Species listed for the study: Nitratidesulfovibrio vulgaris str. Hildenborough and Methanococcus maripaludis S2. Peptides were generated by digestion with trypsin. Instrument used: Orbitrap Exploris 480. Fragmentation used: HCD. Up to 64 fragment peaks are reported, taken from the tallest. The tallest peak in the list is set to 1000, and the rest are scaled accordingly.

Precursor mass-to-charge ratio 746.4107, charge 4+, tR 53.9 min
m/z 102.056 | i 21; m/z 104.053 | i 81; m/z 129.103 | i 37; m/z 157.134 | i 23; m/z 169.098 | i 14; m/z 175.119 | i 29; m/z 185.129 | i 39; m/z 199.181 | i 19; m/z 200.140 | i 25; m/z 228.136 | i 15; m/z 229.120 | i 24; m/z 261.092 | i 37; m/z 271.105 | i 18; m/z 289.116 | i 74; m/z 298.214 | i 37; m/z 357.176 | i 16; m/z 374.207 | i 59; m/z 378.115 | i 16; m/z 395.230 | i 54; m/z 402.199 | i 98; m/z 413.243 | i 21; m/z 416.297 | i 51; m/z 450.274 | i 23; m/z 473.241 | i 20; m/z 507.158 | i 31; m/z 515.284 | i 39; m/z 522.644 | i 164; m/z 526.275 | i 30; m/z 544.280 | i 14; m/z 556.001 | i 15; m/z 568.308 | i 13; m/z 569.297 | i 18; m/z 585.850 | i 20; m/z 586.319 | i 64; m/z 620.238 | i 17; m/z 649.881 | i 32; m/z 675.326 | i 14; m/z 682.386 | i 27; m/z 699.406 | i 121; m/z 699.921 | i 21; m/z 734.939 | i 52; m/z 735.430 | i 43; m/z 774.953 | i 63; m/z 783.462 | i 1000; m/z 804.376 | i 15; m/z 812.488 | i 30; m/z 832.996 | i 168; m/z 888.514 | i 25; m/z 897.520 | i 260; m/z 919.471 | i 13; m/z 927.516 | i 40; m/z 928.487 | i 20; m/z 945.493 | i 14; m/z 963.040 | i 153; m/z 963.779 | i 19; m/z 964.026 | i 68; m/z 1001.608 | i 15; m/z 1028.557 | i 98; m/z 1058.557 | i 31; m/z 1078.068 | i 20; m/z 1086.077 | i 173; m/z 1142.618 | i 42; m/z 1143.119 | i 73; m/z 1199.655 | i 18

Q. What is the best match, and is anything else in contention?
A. SSNIIALIDMMEVPAVQLQEIRDKIR
Est. probability: 0.99
Competing matches: none

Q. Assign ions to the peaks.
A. 102.06 (immonium E), 104.05 (immonium M), 157.13 (internal IA-CO), 169.10 (internal PA), 175.12 (y1), 185.13 (internal IA), 200.14 (y3-NH3^2), 228.14 (internal NI), 229.12 (internal ID), 261.09 (internal ME), 271.11 (b3-H2O), 289.12 (b3), 298.21 (internal IIA), 374.21 (a4), 378.12 (internal DMM), 402.20 (b4), 413.24 (internal ALID), 416.30 (y3), 473.24 (internal LIDM), 507.16 (internal DMME), 515.28 (b5), 522.64 (y13^3), 568.31 (b6-H2O), 569.30 (b6-NH3), 585.85 (y9^2), 586.32 (b6), 649.88 (y10^2), 682.39 (b7-NH3), 699.41 (b7), 734.94 (y12^2), 774.95 (y13-NH3^2), 783.46 (y13^2), 812.49 (b8), 833.00 (y14^2), 888.51 (y15-H2O^2), 897.52 (y15^2), 927.52 (b9), 963.04 (y16^2), 1028.56 (y17^2), 1058.56 (b10), 1086.08 (y18^2), 1142.62 (y19^2), 1143.12 (y19^2 iso1)